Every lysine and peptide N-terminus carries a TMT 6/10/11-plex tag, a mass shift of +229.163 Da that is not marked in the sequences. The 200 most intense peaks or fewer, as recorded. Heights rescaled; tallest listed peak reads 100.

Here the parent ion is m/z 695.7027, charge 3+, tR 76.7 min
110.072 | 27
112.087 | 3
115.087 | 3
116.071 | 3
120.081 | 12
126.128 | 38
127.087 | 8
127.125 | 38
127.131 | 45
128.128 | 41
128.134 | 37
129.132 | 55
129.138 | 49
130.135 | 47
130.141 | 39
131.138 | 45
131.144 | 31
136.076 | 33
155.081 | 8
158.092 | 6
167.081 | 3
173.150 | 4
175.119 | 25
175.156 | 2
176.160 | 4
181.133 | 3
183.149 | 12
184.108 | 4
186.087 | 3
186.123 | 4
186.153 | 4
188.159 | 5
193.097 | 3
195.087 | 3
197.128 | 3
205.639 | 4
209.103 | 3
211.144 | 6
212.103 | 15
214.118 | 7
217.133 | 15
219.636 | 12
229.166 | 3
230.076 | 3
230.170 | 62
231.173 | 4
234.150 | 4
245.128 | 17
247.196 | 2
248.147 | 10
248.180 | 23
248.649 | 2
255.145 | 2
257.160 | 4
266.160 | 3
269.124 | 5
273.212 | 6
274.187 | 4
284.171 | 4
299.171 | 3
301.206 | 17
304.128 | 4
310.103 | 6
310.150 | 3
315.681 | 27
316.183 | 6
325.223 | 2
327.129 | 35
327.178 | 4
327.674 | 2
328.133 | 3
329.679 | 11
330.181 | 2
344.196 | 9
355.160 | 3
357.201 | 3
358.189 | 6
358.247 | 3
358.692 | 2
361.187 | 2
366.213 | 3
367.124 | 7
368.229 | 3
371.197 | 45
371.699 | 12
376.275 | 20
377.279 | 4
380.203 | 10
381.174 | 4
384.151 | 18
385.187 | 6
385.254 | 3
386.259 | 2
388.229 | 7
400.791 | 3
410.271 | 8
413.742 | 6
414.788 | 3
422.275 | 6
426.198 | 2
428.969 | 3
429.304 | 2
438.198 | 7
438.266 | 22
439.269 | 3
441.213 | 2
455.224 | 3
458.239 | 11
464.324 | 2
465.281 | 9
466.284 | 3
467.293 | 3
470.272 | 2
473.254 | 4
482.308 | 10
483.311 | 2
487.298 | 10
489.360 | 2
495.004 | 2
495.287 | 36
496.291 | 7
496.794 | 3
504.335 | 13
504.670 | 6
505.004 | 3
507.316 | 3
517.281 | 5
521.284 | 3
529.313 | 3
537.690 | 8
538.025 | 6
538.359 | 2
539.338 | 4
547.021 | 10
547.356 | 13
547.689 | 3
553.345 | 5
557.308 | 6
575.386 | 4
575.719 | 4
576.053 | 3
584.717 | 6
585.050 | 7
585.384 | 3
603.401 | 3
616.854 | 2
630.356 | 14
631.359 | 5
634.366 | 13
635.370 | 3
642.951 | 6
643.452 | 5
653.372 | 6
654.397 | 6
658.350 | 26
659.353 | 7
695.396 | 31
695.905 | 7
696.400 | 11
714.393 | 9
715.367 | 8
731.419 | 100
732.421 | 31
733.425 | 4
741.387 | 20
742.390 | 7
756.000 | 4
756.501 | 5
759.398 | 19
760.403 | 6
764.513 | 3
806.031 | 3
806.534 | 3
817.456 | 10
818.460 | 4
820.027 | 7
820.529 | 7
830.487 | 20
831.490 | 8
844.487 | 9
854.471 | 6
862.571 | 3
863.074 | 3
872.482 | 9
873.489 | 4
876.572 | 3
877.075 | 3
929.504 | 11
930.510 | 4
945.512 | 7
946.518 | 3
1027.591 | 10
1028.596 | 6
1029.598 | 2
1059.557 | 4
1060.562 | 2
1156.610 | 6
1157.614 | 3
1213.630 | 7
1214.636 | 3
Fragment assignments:
175.119	y1 +R
274.187	y2 +V
388.229	y3 +N
487.298	y4 +V
634.366	y5 +F
731.419	y6 +P
366.213	y6^2
830.487	y7 +V
945.512	y8 +D
1059.557	y9 +N
1156.610	y10 +P
1213.630	y11 +G
301.206	b1 +A
438.266	b2 +H
219.636	b2^2
495.287	b3 +G
248.147	b3^2
658.350	b4 +Y
329.679	b4^2
759.398	b5 +T
380.203	b5^2
872.482	b6 +L
929.504	b7 +G
158.092	y1-NH3
257.160	y2-NH3
470.272	y4-NH3
741.387	b5-H2O
854.471	b6-H2O
273.212	a1
410.271	a2
630.356	a4
844.487	a6
127.087	int. GP-CO
155.081	int. GP
184.108	int. PN-CO
186.123	int. VN-CO
195.087	int. HG
197.128	int. VP
212.103	int. PN
214.118	int. VN
217.133	int. PF-CO
230.076	int. ND
245.128	int. PF
269.124	int. GPN
327.129	int. PND
344.196	int. VPF
361.187	int. FVN
384.151	int. GPND
426.198	int. PNDV
458.239	int. PFVN
557.308	int. PFVNV
110.072	immonium H
112.087	immonium R-NH3
120.081	immonium F
136.076	immonium Y
230.170	whole tag
126.128	reporter ion
127.125	reporter ion
127.131	reporter ion
128.128	reporter ion
128.134	reporter ion
129.132	reporter ion
129.138	reporter ion
130.135	reporter ion
130.141	reporter ion
131.138	reporter ion
131.144	reporter ion
231.173	whole tag iso1
248.649	b3^2 iso1
328.133	int. PND iso1
330.181	b4^2 iso1
439.269	b2 iso1
496.291	b3 iso1
631.359	a4 iso1
635.370	y5 iso1
659.353	b4 iso1
732.421	y6 iso1
733.425	y6 iso2
742.390	b5-H2O iso1
760.403	b5 iso1
831.490	y7 iso1
873.489	b6 iso1
930.510	b7 iso1
946.518	y8 iso1
1060.562	y9 iso1
1157.614	y10 iso1
1214.636	y11 iso1
Shortlist:
#1 AHGYTLGPNDVPFVNVR (0.99)
Mods: only the fixed ones
Chemical formula: C92[13C]4H146N25[15N]O26
Theoretical neutral mass: 2084.1006 Da
Explained intensity: 68%
Bonds covered: 16 of 16
Protein: Nebulin (NEB, F6U1P4)
Taxon: Equus caballus
Neutral mass: 2084.086 Da

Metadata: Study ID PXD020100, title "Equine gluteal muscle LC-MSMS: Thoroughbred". Sampled organism(s): Equus caballus. The sample: strain: Thoroughbred; material: gluteus medius muscle; mixed groups: 5 RER-susceptible and 5 control horses in one TMT11 multiplex. Peptides were generated by digestion with trypsin. Measured on Q Exactive HF.